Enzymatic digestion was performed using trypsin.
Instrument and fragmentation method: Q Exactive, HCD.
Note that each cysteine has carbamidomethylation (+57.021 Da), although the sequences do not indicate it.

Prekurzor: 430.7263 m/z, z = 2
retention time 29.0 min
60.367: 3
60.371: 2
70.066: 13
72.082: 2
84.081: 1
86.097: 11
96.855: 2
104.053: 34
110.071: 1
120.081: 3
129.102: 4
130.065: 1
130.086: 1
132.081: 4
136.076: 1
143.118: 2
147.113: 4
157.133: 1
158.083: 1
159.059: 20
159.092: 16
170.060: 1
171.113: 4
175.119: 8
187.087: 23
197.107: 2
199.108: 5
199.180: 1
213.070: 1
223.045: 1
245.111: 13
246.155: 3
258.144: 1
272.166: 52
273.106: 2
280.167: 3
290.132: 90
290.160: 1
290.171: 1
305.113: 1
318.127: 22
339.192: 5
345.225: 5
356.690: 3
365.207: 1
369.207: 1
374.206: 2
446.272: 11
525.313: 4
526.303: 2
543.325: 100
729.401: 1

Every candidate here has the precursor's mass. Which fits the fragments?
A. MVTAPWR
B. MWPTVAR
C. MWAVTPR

MWPTVAR (B). In terms of matched b and y ions, the counts are 3 for A, 9 for B and 6 for C.

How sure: 99%
Annotated peaks: 175.119 = y1 +R; 246.155 = y2 +A; 345.225 = y3 +V; 446.272 = y4 +T; 543.325 = y5 +P; 272.166 = y5++; 729.401 = y6 +W; 365.207 = y6++; 318.127 = b2 +MW; 525.313 = y5-H2O; 526.303 = y5-NH3; 356.690 = y6-NH3++; 290.132 = a2; 143.118 = int(VA-CO); 171.113 = int(VA); 199.108 = int(PT); 70.066 = Imm-P; 72.082 = Imm-V; 104.053 = Imm-M; 159.092 = Imm-W